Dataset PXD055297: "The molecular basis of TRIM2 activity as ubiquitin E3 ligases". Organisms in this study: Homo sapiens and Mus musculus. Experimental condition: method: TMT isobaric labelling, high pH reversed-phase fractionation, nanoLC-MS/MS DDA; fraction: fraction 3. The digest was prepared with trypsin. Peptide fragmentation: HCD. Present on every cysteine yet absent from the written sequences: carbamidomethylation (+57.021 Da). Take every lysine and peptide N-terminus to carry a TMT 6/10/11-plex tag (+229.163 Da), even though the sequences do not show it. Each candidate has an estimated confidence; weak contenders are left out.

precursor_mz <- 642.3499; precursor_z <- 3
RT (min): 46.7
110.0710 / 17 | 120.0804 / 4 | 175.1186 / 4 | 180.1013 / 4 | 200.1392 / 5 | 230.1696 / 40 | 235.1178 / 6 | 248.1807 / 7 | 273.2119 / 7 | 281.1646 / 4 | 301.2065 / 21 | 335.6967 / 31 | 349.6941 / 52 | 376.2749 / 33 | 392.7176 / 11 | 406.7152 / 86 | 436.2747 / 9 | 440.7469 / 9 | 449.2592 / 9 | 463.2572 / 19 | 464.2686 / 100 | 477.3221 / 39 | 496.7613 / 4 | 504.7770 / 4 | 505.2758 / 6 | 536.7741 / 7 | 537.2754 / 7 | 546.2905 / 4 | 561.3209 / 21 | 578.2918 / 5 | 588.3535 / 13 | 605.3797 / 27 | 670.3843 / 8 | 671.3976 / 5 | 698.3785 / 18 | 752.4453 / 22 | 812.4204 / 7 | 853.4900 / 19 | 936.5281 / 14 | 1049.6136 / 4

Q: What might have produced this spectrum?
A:
1. AYPHNLM[Oxidation]TFQTK (confidence 99%)

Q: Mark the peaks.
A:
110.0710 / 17 imm(H) | 120.0804 / 4 imm(F) | 175.1186 / 4 none | 180.1013 / 4 none | 200.1392 / 5 none | 230.1696 / 40 cleaved tag | 235.1178 / 6 internal-PH | 248.1807 / 7 none | 273.2119 / 7 a1+ | 281.1646 / 4 none | 301.2065 / 21 b1+ | 335.6967 / 31 none | 349.6941 / 52 b4++ | 376.2749 / 33 y1+ | 392.7176 / 11 none | 406.7152 / 86 b5++ | 436.2747 / 9 a2+ | 440.7469 / 9 none | 449.2592 / 9 none | 463.2572 / 19 b6++ | 464.2686 / 100 b2+ | 477.3221 / 39 y2+ | 496.7613 / 4 none | 504.7770 / 4 none | 505.2758 / 6 none | 536.7741 / 7 b7++ | 537.2754 / 7 b7++ isotope | 546.2905 / 4 none | 561.3209 / 21 b3+ | 578.2918 / 5 b8-H2O++ | 588.3535 / 13 y3-NH3+ | 605.3797 / 27 y3+ | 670.3843 / 8 a4+ | 671.3976 / 5 none | 698.3785 / 18 b4+ | 752.4453 / 22 y4+ | 812.4204 / 7 b5+ | 853.4900 / 19 y5+ | 936.5281 / 14 y6-CH4SO+ | 1049.6136 / 4 y7-CH4SO+

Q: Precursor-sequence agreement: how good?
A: m/z (calc) = 642.3500; error = -0.2 ppm.